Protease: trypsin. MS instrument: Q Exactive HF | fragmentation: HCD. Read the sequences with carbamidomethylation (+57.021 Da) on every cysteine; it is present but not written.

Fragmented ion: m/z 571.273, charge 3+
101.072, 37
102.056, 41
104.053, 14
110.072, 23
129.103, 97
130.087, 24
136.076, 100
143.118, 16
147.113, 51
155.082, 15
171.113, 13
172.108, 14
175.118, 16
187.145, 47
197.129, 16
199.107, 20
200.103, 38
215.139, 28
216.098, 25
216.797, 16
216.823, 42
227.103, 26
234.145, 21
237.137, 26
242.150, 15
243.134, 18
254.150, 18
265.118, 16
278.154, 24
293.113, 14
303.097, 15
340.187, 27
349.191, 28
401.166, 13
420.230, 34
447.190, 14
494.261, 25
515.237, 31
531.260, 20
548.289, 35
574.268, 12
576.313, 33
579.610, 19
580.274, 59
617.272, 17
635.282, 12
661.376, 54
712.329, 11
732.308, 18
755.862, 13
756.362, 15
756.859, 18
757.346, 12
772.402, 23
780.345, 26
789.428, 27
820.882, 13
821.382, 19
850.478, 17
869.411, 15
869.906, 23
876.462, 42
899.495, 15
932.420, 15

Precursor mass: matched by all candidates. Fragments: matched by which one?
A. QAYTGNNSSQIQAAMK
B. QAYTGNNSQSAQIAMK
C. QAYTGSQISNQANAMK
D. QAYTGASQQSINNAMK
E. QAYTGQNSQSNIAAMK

A - QAYTGNNSSQIQAAMK.

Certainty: high
Labelled peaks: Y immonium at 136.076; y1-H2O at 129.103; y6 at 661.376; y1 at 147.113; y8 at 876.462; b2 at 200.103; a1 at 101.072; y5 at 548.289; y4 at 420.230; y3 at 349.191; y7 at 789.428; y2 at 278.154; y1-NH3 at 130.087; y7-NH3 at 772.402; y5-NH3 at 531.260; y14++ at 756.859; b6-H2O at 617.272; M immonium at 104.053; b4-NH3 at 447.190; a2 at 172.108; b6 at 635.282